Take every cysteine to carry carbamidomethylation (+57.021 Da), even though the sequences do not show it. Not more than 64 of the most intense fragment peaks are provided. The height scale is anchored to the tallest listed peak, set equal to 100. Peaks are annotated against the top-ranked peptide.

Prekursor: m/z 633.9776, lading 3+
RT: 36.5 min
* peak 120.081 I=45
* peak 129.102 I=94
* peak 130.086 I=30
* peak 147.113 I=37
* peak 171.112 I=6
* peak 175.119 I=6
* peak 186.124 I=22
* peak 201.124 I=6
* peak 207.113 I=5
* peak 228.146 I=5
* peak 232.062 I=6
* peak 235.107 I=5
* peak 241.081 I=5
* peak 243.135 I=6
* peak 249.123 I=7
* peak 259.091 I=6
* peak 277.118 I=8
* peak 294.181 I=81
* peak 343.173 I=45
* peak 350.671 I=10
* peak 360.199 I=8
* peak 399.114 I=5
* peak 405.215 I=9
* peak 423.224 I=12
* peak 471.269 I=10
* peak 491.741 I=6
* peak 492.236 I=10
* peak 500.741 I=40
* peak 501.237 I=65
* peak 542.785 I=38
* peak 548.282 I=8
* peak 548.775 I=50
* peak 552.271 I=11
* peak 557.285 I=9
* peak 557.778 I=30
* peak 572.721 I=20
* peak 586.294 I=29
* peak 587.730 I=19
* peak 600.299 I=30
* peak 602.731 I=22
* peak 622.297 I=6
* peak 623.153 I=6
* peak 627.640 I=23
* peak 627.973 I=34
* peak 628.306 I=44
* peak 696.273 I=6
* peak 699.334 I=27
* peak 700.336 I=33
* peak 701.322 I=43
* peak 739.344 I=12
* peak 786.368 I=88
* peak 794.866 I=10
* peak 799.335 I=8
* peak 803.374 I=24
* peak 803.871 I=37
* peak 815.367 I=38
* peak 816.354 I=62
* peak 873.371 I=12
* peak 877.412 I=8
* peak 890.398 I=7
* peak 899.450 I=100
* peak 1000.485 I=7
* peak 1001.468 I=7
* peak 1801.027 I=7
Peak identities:
y1+ 147.113
y2+ 294.181
y3+ 423.224
y4+ 552.271
y5+ 699.334
y6+ 786.368
y7+ 899.450
y9++ 542.785
y10++ 600.299
b2+ 228.146
b3+ 343.173
b4+ 471.269
b5+ 586.294
b6+ 701.322
b7+ 816.354
b8+ 873.371
b9+ 1001.468
b9++ 501.237
b10++ 557.778
b13++ 739.344
b14++ 803.871
b15++ 877.412
y1-H2O+ 129.102
y1-NH3+ 130.086
y3-H2O+ 405.215
b9-H2O++ 492.236
b10-H2O++ 548.775
b14-H2O++ 794.866
precursor-H2O+++ 627.973
precursor-NH3+++ 628.306
int(GK) 186.124
int(LS) 201.124
int(SF-CO) 207.113
int(SF) 235.107
int(EE-H2O) 241.081
int(FE-CO) 249.123
int(EE) 259.091
int(FE) 277.118
immonium F 120.081
Peptide: RADKN(deam)DDGKLSFEEFK
Match probability: 0.99
Modifications: deamidation on N5
Molecular formula: C82H126N22O30
Monoisotopic mass: 1898.9010 Da
Precursor error: +5.2 ppm
Protein's organism: Homo sapiens

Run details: The sample was taken from Homo sapiens. The proteins had been digested by trypsin. Fragmentation type: HCD.